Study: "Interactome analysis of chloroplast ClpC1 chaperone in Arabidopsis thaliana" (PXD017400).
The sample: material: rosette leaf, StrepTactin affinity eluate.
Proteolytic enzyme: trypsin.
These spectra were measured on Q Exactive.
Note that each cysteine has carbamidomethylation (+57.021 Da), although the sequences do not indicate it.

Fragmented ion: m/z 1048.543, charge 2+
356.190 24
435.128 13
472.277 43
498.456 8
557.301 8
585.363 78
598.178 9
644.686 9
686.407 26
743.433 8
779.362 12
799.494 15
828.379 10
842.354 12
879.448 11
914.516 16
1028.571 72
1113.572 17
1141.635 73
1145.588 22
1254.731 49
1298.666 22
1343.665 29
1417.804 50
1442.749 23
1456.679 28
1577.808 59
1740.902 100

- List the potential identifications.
  VQQYCYLLNDLTPDLLK - 0.99

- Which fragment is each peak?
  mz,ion
585.363,y5
686.407,y6
799.494,y7
914.516,y8
1028.571,y9
1141.635,y10
1254.731,y11
1417.804,y12
1577.808,y13
1740.902,y14
356.190,b3
842.354,b6

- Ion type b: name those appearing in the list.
  b3 and b6.

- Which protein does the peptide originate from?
  Protein translocase subunit SECA1, chloroplastic (SECA1, Q9SYI0), residues 856 to 872 (shared; other genes: 5).